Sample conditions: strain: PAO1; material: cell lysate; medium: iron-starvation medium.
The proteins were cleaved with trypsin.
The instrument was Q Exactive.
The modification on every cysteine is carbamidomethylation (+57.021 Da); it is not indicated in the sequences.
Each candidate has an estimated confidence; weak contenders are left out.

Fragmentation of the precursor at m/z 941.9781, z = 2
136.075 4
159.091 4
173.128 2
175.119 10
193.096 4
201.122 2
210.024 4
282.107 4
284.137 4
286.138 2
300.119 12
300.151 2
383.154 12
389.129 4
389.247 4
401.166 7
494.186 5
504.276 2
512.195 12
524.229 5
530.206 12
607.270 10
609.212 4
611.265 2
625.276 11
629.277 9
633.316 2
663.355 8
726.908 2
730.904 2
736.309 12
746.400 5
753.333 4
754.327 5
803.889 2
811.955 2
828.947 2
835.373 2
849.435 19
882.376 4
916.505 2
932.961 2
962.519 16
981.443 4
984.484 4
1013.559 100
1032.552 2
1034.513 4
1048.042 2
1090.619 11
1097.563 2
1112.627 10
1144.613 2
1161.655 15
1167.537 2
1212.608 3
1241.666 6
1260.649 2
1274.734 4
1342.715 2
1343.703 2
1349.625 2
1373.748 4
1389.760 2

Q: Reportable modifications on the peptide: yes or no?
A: No modification to report.

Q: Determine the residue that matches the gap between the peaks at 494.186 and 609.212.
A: The gap is 115.026, which matches aspartate (D), residue mass 115.027.

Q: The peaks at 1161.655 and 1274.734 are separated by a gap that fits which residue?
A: That is a gap of 113.079, so it matches leucine or isoleucine (L/I) (residue mass 113.084).

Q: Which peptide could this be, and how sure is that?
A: GYSDADIAKLWGGNFLR (prob. 0.99)

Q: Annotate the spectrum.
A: 136.075 immonium Y; 159.091 immonium W; 175.119 y1; 193.096 a2; 389.129 internal-SDAD; 494.186 b5; 609.212 b6; 663.355 y6; 730.904 y13^2; 849.435 y7; 932.961 p-H2O^2; 962.519 y8; 1034.513 b10; 1090.619 y9; 1144.613 y10-NH3; 1161.655 y10; 1274.734 y11; 1389.760 y12

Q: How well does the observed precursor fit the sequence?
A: Theoretical m/z 941.9759; mass error +2.3 ppm.

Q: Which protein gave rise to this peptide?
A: Probable dipeptidase (PA2393, Q9I187), residues 417 to 433.

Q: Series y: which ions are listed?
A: y1, y6, y7, y8, y9, y10, y11, y12 and y13.